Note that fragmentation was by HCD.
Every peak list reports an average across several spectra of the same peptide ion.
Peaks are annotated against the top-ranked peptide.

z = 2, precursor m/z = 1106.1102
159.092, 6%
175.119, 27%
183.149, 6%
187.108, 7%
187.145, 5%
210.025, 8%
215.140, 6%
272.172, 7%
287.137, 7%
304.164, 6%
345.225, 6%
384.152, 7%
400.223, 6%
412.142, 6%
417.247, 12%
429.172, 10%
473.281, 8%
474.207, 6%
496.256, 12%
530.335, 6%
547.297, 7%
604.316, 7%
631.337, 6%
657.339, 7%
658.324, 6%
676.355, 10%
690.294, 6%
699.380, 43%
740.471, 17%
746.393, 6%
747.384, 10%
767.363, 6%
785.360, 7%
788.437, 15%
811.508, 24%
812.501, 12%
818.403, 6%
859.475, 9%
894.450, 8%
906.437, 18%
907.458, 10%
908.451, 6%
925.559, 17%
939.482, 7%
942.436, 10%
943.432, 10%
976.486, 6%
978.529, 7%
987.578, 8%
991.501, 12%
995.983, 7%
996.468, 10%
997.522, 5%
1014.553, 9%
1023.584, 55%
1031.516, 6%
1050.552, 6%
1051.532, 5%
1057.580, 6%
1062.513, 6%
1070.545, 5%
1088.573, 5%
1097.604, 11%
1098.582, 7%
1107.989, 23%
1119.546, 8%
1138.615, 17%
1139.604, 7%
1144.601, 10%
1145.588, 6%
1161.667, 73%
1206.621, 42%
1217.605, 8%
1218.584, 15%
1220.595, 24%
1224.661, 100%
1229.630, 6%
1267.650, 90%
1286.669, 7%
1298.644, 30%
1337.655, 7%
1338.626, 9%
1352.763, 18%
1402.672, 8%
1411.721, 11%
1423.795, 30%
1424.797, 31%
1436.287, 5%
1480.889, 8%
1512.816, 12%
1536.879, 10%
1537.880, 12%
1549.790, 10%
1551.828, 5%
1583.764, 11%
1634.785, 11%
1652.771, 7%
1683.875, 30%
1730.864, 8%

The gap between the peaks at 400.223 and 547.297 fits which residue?
Spacing 147.074 -> phenylalanine (F), residue mass 147.068.

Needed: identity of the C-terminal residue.
R = arginine.

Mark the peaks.
  175.12 y_1 +R
  473.28 y_4 +LQG
  699.38 y_6 +PE
  925.56 y_8 +LI
  1224.66 y_11 +PSD
  1352.76 y_12 +K
  1423.80 y_13 +A
  1536.88 y_14 +I
  400.22 b_5
  547.30 b_6 +F
  788.44 b_8 +QI
  859.48 b_9 +A
  987.58 b_10 +K
  1286.67 b_13 +PSD
  1512.82 b_15 +LI
  1023.58 y_9-NH3
  1206.62 y_11-H2O
  604.32 y_11-NH3++
  657.34 b_7-H2O
  658.32 b_7-NH3
  1097.60 precursor-NH3++
  287.14 internal ASGA
  1424.80 y_13 isotope
  1537.88 y_14 isotope

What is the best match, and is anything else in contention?
IASGAFQIAKPSDLIPELQGR (99%)

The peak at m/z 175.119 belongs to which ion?
The peak at m/z 175.119 is the ion y_1, which here means the last residue (R), charge 1+.

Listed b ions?
b5, b6, b8, b9, b10, b13 and b15.